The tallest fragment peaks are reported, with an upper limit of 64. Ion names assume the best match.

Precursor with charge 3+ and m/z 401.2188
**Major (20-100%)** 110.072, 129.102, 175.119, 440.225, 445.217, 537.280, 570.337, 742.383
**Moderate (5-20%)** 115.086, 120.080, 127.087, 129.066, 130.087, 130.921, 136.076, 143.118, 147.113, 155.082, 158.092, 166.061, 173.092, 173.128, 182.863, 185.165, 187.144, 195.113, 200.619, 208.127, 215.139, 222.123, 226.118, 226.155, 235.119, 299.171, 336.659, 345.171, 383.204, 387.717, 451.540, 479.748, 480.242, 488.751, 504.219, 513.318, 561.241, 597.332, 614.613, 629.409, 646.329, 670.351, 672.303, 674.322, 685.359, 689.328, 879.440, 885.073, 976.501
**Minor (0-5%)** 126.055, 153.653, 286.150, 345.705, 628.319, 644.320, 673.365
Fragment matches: 175.119 y1+, 200.619 y3++, 513.318 y4+, 570.337 y5+, 685.359 y6+, 742.383 y7+, 879.440 y8+, 440.225 y8++, 976.501 y9+, 488.751 y9++, 537.280 y10++, 226.155 b2+, 689.328 b7+, 345.171 b7++, 158.092 y1-NH3+, 286.150 y2-NH3+, 383.204 y3-NH3+, 479.748 y9-H2O++, 480.242 y9-NH3++, 222.123 b4-NH3++, 672.303 b7-NH3+, 336.659 b7-NH3++, 195.113 internal PP, 226.118 internal PQ, 235.119 internal PH, 504.219 internal PPHGD, 561.241 internal PPHGDG, 110.072 imm. H
Call: KPPHGDGLPQR
Reliability: 0.99
Mods: none | Molecular formula: C52H84N18O15 | Monoisotopic mass: 1200.6364 Da | Intensity explained: 53% | Bonds covered: 9 of 10 | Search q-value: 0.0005 | From protein: Aconitate hydratase, mitochondrial (ACO1, P19414) | Position in protein: 522-532 | Neutral mass: 1200.635 Da | Termini: one end was not made by the enzyme

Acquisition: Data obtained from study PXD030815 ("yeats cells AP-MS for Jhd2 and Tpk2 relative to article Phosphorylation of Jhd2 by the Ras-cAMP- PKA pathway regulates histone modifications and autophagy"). The sample comes from Saccharomyces cerevisiae. The study asks how glucose availability, via the Ras-cAMP-PKA pathway, regulates histone H3K4 trimethylation through phosphorylation of the demethylase Jhd2 by the PKA subunit Tpk2. Affinity purification-mass spectrometry of tagged Jhd2 and Tpk2 from yeast was used to find interacting proteins and to map Jhd2 phosphorylation sites (S321, S340). Sample details: material: affinity-purified protein complexes from cell lysate; medium: YPD rich medium; time: grown to OD600 1.0; extract: anti-FLAG or IgG bead affinity purification, on-bead trypsin digest. Digested with trypsin. Run on Q Exactive HF, fragmented with HCD.